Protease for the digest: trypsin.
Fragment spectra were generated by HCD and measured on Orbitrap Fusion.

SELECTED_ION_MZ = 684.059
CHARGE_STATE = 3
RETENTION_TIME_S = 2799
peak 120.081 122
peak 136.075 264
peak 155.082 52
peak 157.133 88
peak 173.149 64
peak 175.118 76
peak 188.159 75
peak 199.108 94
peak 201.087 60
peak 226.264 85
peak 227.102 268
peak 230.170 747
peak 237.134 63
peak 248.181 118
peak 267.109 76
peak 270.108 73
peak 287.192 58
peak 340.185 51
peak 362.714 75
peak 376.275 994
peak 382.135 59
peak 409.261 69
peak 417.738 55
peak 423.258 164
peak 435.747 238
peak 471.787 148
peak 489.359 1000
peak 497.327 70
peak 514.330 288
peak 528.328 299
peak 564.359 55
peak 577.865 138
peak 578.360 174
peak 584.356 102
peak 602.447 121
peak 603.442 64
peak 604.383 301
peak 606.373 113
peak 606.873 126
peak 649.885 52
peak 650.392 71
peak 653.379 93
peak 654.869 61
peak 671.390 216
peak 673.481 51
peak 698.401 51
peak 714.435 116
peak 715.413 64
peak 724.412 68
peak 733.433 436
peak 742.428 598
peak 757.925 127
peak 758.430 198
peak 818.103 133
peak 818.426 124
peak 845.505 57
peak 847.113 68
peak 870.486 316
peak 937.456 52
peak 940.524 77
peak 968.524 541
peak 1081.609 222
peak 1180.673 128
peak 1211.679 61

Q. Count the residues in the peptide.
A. Residues: 15.

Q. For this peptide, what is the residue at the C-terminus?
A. It is lysine (K).

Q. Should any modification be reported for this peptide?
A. Yes. Modification entry: a TMT 6/10/11-plex tag on the N-terminus and a TMT 6/10/11-plex tag on K15.

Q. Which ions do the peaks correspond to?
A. {"internal PE-CO": 199.108, "internal PE": 227.102, "whole tag": 230.170, "internal VH": 237.134, "internal HE": 267.109, "b1": 287.192, "internal PEI": 340.185, "y1": 376.275, "internal HED": 382.135, "y5++": 435.747, "y2": 489.359, "b3": 497.327, "b4": 584.356, "y3": 604.383, "b5-H2O": 653.379, "y9++": 654.869, "b5": 671.390, "a6": 714.435, "y4-H2O": 715.413, "b6-H2O": 724.412, "y4": 733.433, "b6": 742.428, "y5": 870.486, "a8": 940.524, "b8": 968.524, "b9": 1081.609, "b10": 1180.673, "y8": 1211.679}

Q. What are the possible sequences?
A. (+229.16)-GPLSSAPEIVHEDLK(+229.16)
How sure: near certain